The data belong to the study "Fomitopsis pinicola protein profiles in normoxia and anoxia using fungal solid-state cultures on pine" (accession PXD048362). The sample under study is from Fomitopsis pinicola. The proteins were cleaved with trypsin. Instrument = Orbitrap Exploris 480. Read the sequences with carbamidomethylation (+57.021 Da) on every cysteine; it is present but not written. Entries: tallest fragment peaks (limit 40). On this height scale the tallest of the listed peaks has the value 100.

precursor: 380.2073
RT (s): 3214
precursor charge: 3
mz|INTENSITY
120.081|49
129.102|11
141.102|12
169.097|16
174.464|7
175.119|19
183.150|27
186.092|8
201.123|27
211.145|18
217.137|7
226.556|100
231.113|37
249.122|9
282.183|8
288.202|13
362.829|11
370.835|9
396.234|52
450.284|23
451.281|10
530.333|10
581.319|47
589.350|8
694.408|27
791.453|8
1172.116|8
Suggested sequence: EFAPLMFKR (almost certain, 99%)
Modifications: none | Molecular formula: C54H83N13O12S | Precursor error: -0.4 ppm | Intensity explained: 54% | Bond coverage: 5 of 8 | Measured neutral mass: 1137.600 Da | Residues the ladder does not order: E1-A3, F7-K8
Marked peaks: {"imm. F": 120.081, "int(AP-CO)": 141.102, "int(AP)": 169.097, "y1+": 175.119, "int(PL-CO)": 183.150, "int(PL)": 211.145, "a2+": 249.122, "int(APL)": 282.183, "y6++": 396.234, "y3+": 450.284, "y4+": 581.319, "y5+": 694.408, "y6+": 791.453}